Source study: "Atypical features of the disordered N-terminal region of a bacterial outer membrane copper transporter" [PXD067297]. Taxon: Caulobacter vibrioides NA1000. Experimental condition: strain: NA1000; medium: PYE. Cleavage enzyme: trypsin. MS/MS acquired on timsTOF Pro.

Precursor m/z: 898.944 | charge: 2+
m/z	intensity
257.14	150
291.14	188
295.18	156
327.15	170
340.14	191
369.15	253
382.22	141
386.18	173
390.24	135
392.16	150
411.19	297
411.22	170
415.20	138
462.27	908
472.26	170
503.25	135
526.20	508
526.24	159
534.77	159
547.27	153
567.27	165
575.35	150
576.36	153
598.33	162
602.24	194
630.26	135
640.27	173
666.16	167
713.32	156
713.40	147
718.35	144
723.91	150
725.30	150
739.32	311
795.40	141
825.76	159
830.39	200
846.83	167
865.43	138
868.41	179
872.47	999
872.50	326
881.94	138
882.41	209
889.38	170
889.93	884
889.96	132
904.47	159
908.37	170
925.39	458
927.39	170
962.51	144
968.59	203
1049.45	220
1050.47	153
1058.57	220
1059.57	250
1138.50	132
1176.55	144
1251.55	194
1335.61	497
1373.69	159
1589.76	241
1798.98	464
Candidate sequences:
#1 AHMADNVWPAEIPAFK - 90%
Chemical formula: C83H121N21O22S; Monoisotopic mass: 1795.8716 Da; Matched intensity: 35%; Backbone bonds with an ion: 7 of 15; Source protein: 2-oxoglutarate-dependent ethylene/succinate-forming enzyme (CCNA_00200, A0A0H3C4P2); Neutral mass: 1795.873 Da; Order not shown by the fragments: A1-M3, N6-V7, P9-E11, P13-K16
Fragment ions: b3 340.14; b4 411.19; y4 462.27; b5 526.20; y5 575.35; b7 739.32; y8 872.50; prec-H2O 2+ 889.93; b8-NH3 908.37; b8 925.39; y9 1058.57; y9 13C 1059.57; b12 1335.61